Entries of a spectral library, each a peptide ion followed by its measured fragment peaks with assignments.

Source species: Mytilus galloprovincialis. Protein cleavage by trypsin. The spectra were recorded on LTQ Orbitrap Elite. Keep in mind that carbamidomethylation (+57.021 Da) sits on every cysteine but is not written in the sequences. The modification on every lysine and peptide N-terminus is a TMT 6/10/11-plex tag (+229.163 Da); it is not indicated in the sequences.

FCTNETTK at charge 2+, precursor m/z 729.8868
138.055   77
186.153   62
188.161   87
190.537   59
203.589   58
230.170   724 (intact tag)
247.447   65
253.242   867
257.255   959
259.261   55
261.269   982
332.685   55
346.415   56
349.244   105 (a1)
364.269   56
371.734   56
376.275   64 (y1)
377.239   160 (b1)
424.595   62
434.650   55
444.390   62
461.224   66
477.324   175 (y2)
493.066   77
509.275   90 (a2)
519.575   79
537.269   174 (b2)
563.012   84
578.371   138 (y3)
610.320   91 (a3)
618.317   65
630.297   68
638.314   109 (b3)
702.437   71
706.050   73
707.408   133 (y4)
714.914   56
752.358   103 (b4)
777.262   70
792.246   69
815.172   77
840.510   73
853.405   107 (a5)
881.400   167 (b5)
922.502   142 (y6)
936.180   76
953.273   74
963.598   87
982.449   98 (b6)
1082.521   189
1215.250   84
1218.916   91
1229.599   234
1237.640   138
1254.707   107
1268.605   92
1284.611   128
1300.633   249
1301.643   999
1303.643   492
1329.524   117
1338.802   102
1357.584   98
1384.725   102
Chance of being right: 99%

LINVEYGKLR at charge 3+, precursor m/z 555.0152
102.055   109 (imm. E)
110.071   214
120.081   63
136.075   169 (imm. Y)
148.103   43
159.091   40
167.204   42
175.118   140 (y1)
176.160   53
186.124   47
188.160   71
230.170   440 (intact tag)
253.241   783
255.248   74
255.261   999
257.267   38
259.274   853
313.244   42
315.259   124 (a1)
343.254   200 (b1)
373.250   63
376.274   119
380.419   42
418.218   50
428.343   42 (a2)
456.338   143 (b2)
495.354   91
513.801   108
524.353   44
524.785   42
570.381   396 (b3)
574.670   53
578.349   72 (int. YGK)
642.450   39
669.448   191 (b4)
685.455   67 (y4-NH3)
702.478   83 (y4)
718.168   40
798.493   159 (b5)
848.518   107 (y5-NH3)
865.539   50 (y5)
959.550   51
961.549   42 (b6)
969.712   44
977.554   181 (y6-NH3)
994.585   199 (y6)
1000.536   44
1027.599   45
1035.593   66
1051.576   73
1093.647   99 (y7)
1164.660   67
1191.685   51
1204.605   63
1207.698   187 (y8)
1277.734   56
1308.656   50
1331.761   52
1348.766   435
1350.766   50
1351.787   128
1354.781   117
1531.702   67
1562.468   75
Chance of being right: 99%

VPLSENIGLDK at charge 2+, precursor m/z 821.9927
161.068   51
168.747   56
175.120   61
176.159   88
183.149   54
188.160   93
193.990   50
197.808   73
199.750   55
211.144   80
230.170   999 (intact tag)
237.321   51
242.187   53
253.242   658
257.255   744
261.268   643
301.244   398 (a1)
303.583   65
311.516   67
329.239   477 (b1)
344.212   84
355.366   53
376.276   345 (y1)
379.567   57
402.923   51
409.606   70
440.587   57
445.773   61
449.855   57
478.261   67
541.258   105 (int. PLSEN)
542.324   63
613.002   62
622.589   65
661.405   309 (y4)
665.223   66
697.036   72
710.950   74
744.400   72
774.489   169 (y5)
800.292   76
843.628   83
869.491   108 (b6)
870.474   112
888.529   88 (y6)
1013.416   91
1017.578   88 (y7)
1024.622   99
1104.603   122 (y8)
1125.073   81
1188.577   88
1217.686   103 (y9)
1278.657   88
1314.748   861 (y10)
1343.910   95
1354.464   90
1363.816   94
1373.582   100
1441.739   88
1496.241   104
1577.970   104
1631.059   96
1641.642   112
1654.879   119
Chance of being right: 99%

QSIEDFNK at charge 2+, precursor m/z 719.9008
120.081   24 (imm. F)
136.076   35
173.149   26
175.119   20
176.160   36
186.153   27
188.160   62
229.167   22
230.170   760 (intact tag)
247.197   24
253.242   853
255.261   999
259.275   996
313.244   23
330.234   89 (a1)
330.270   29
349.305   43
358.229   154 (b1)
365.239   19
376.276   156 (y1)
393.233   20
395.204   24
416.233   19
417.266   31 (a2)
427.250   14 (b2-H2O)
473.293   25 (y2-NH3)
473.329   155
490.319   63 (y2)
501.323   15
530.349   48 (a3)
553.264   19
558.343   57 (b3)
587.299   15
637.387   155 (y3)
659.388   39 (a4)
687.388   69 (b4)
725.342   25
752.414   97 (y4)
760.589   14
785.383   23 (b5-NH3)
802.415   257 (b5)
826.394   18
854.391   93
881.455   99 (y5)
922.477   16
949.478   48 (b6)
967.473   35
994.547   38 (y6)
1053.498   16
1063.525   58 (b7)
1064.515   87
1080.545   15
1081.571   148 (y7)
1192.600   25
1209.621   33
1210.640   37
1263.638   28
1264.655   82
1266.643   31
1280.665   62
1281.672   475
1283.682   199
1381.682   14
1438.793   87 (prec)
Chance of being right: 99%

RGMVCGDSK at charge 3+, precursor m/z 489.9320
133.043   100 (imm. C(cam))
186.153   20
188.160   29
218.060   22
221.160   24
230.170   365 (intact tag)
253.241   712
257.255   999
259.274   910
330.235   21
333.086   24 (int. CGD)
344.251   22
349.306   30
369.246   20
376.275   187 (y1)
398.272   19
426.266   163 (b2-NH3)
463.308   259 (y2)
503.245   26 (b7++)
507.318   21
529.312   107
532.313   20
546.337   19 (a3)
557.306   294 (b3-NH3)
562.377   20
574.333   41 (b3)
578.333   104 (y3)
611.359   29
617.346   21 (y4-H2O)
628.380   85
635.356   262 (y4)
645.407   95 (a4)
649.408   28
655.377   22
656.372   142 (b4-NH3)
673.402   34 (b4)
777.367   20
795.387   179 (y5)
819.492   51
820.502   86
822.504   82
838.984   39
848.357   20
850.365   26
862.465   19
873.424   20 (b6-NH3)
879.499   32
894.456   21 (y6)
933.497   60
988.452   42 (b7-NH3)
1005.477   151 (b7)
1078.592   29
1093.498   29
1109.534   21
1148.626   51
1150.621   46
1151.522   20
1151.649   125
1153.524   94
1154.651   74
1157.547   23
1157.663   30
1159.542   43
1310.657   80
Chance of being right: 99%